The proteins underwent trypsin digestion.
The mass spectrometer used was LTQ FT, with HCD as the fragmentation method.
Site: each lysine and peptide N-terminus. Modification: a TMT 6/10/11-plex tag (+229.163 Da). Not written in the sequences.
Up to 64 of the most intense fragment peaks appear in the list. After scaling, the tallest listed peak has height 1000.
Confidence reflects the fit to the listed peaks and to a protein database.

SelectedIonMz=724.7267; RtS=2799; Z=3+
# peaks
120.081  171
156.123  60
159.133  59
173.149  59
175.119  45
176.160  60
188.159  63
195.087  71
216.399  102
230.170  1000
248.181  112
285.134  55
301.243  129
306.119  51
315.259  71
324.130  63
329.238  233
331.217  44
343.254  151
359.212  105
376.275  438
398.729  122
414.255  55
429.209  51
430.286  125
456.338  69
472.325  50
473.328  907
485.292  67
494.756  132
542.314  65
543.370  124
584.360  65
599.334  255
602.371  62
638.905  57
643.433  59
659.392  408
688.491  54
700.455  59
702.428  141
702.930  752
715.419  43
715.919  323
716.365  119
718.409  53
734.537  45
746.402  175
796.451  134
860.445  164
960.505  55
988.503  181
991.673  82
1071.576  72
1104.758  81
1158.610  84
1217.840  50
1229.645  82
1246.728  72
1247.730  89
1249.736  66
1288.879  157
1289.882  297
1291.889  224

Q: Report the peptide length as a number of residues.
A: 17 residues.

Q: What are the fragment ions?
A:
* 376.275 = y1
* 473.328 = y2
* 602.371 = y3
* 659.392 = y4
* 796.451 = y5
* 398.729 = y5++
* 1071.576 = y8
* 414.255 = b2
* 485.292 = b3
* 542.314 = b4
* 599.334 = b5
* 746.402 = b6
* 860.445 = b7
* 988.503 = b8
* 1158.610 = b10
* 1229.645 = b11
* 584.360 = y3-H2O
* 718.409 = a6
* 960.505 = a8
* 306.119 = int(HGE-H2O)
* 324.130 = int(HGE)
* 120.081 = immonium F
* 230.170 = cleaved tag

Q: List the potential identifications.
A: PSAGGFNQLGAFHGEPK (99%)

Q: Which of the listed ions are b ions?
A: b2, b3, b4, b5, b6, b7, b8, b10 and b11.

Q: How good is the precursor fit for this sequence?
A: From the calculated m/z, 724.7249, an error of +2.5 ppm follows.

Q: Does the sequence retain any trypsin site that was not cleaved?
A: Zero missed sites.